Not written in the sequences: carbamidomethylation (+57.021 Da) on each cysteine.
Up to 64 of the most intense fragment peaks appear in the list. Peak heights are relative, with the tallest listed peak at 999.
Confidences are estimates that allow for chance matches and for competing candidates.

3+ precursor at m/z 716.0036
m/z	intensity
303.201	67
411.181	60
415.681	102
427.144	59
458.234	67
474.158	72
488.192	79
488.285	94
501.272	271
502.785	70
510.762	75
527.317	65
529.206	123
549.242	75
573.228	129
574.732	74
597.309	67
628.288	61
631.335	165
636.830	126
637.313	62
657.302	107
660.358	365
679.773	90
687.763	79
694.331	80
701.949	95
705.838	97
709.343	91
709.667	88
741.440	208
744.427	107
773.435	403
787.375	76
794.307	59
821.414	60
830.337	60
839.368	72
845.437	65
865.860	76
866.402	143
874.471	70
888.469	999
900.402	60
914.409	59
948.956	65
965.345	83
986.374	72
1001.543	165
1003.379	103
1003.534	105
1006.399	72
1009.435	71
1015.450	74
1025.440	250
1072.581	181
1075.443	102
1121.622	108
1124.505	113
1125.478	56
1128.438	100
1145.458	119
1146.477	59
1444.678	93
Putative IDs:
  EDDQKEEEAALDLDELVGK: very high, 99%
PTMs: none
Formula: C89H144N22O39
Bonds covered: 9 of 18
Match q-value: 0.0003
From protein: Dynein axonemal intermediate chain 2 (Dnai2, A2AC93)
Position in protein: 529-547
Species: Mus musculus
Matched peaks:
- 303.201: y3
- 501.272: y9^2
- 527.317: y5-18
- 529.206: b9-17^2
- 573.228: b10^2
- 636.830: y12^2
- 660.358: y6
- 773.435: y7
- 821.414: y15-17^2
- 865.860: b15^2
- 888.469: y8
- 1001.543: y9
- 1003.379: b8
- 1072.581: y10
- 1128.438: b10-17
- 1145.458: b10

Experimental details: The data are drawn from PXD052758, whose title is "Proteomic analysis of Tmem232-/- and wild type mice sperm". The material is from Mus musculus. The sample: material: sperm from caudal epididymis; time: 8 weeks old; multiplexed genotypes: Tmem232 knockout and wild type. Proteolysis: trypsin. Instrument for these spectra: timsTOF Pro. The peak lists were processed by MaxQuant, which moves fragments of known charge to their 1+ m/z.